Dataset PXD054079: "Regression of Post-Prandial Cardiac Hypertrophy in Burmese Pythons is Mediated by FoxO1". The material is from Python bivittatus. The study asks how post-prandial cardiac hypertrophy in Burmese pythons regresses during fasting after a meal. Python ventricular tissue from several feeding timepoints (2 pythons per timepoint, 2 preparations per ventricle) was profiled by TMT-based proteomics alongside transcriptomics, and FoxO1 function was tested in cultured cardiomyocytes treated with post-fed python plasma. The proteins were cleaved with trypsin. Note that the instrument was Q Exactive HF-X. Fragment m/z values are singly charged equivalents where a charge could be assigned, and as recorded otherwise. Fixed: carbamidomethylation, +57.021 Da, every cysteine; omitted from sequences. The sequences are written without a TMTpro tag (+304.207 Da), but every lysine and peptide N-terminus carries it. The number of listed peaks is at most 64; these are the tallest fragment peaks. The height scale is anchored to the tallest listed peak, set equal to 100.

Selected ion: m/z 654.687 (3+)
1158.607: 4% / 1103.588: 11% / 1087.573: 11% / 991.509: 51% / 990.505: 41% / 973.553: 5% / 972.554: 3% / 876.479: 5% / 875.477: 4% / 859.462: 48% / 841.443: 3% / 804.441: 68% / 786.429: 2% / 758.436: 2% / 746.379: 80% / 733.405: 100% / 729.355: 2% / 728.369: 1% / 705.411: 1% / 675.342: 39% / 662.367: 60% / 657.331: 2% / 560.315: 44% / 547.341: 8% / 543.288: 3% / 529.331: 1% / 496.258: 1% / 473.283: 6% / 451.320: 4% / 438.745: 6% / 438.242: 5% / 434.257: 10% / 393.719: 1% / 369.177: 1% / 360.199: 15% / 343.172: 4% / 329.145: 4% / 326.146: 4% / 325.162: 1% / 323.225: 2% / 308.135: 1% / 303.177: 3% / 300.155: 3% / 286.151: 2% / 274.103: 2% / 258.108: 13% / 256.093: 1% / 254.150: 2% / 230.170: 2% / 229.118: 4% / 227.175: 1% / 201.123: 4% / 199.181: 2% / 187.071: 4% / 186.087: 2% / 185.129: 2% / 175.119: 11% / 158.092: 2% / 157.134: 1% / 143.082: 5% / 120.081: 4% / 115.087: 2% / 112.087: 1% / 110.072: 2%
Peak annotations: 175.119 (y(1)+ +R), 303.177 (y(2)+ +Q), 360.199 (y(3)+ +G), 473.283 (y(4)+ +L), 560.315 (y(5)+ +S), 675.342 (y(6)+ +D), 746.379 (y(7)+ +A), 859.462 (y(8)+ +L), 972.554 (y(9)+ +L), 1087.573 (y(10)+ +D), 1158.607 (y(11)+ +A), 434.257 (b(1)+ +E), 547.341 (b(2)+ +L), 662.367 (b(3)+ +D), 733.405 (b(4)+ +A), 804.441 (b(5)+ +A), 875.477 (b(6)+ +A), 990.505 (b(7)+ +D), 1103.588 (b(8)+ +L), 158.092 (y(1)-NH3+), 286.151 (y(2)-NH3+), 343.172 (y(3)-NH3+), 543.288 (y(5)-NH3+), 657.331 (y(6)-H2O+), 728.369 (y(7)-H2O+), 729.355 (y(7)-NH3+), 529.331 (b(2)-H2O+), 786.429 (b(5)-H2O+), 705.411 (a(4)+), 115.087 (internal AA-CO), 143.082 (internal AA), 157.134 (internal LA-CO), 185.129 (internal LA), 186.087 (internal GQ), 187.071 (internal DA), 199.181 (internal LL-CO), 201.123 (internal SL), 227.175 (internal LL), 229.118 (internal LD), 256.093 (internal ADS-H2O), 258.108 (internal DAA), 274.103 (internal ADS), 300.155 (internal LDA), 329.145 (internal DAAA), 112.087 (Imm-R-NH3), 991.509 (b(7)+ M+1)
Interpretation: ELDAAADLLADSLGQR - 99%
Modifications: only the fixed ones; Formula: C77[13C]7H141N21[15N]2O30; Monoisotopic mass: 1961.0390 Da; Cleavages seen: 15 of 15; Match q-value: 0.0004; Protein match: Calpastatin (CAST, A0A9F2R6E2); Taxon: Python bivittatus